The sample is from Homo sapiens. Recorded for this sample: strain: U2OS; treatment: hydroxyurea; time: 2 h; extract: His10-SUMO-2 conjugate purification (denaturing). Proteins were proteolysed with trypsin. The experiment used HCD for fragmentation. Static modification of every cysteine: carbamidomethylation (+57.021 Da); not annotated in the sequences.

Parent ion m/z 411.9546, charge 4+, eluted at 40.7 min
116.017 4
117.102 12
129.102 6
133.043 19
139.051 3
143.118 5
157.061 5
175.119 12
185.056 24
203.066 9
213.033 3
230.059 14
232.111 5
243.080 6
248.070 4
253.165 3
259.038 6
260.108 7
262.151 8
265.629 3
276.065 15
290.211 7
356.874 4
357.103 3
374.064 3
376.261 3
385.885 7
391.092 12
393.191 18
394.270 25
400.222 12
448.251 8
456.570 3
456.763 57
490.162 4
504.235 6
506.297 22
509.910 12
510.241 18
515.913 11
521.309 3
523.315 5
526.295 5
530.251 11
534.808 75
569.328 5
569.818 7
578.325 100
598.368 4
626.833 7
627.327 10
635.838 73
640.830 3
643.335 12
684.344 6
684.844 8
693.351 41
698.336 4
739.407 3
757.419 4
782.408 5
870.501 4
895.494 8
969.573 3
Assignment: VCDDSGVIRLHMSR - very strong, 99%
PTMs: only the fixed ones
Chemical formula: C66H113N23O22S2
Backbone bonds with an ion: 13 of 13
From protein: E3 SUMO-protein ligase ZNF451 (ZNF451, Q9Y4E5)
Location: 506-519
Fragment annotation:
- 175.119: y1
- 262.151: y2
- 393.191: y3
- 530.251: y4
- 265.629: y4++
- 643.335: y5
- 400.222: y6++
- 456.763: y7++
- 506.297: y8++
- 534.808: y9++
- 356.874: y9+++
- 578.325: y10++
- 385.885: y10+++
- 635.838: y11++
- 693.351: y12++
- 515.913: y13+++
- 260.108: b2
- 490.162: b4
- 782.408: y6-NH3
- 895.494: y7-NH3
- 448.251: y7-NH3++
- 526.295: y9-NH3++
- 626.833: y11-H2O++
- 627.327: y11-NH3++
- 684.344: y12-H2O++
- 684.844: y12-NH3++
- 232.111: a2
- 185.056: internal-DS-H2O
- 203.066: internal-DS
- 248.070: internal-CD-CO
- 276.065: internal-CD
- 391.092: internal-CDD
- 133.043: Imm-C(cam)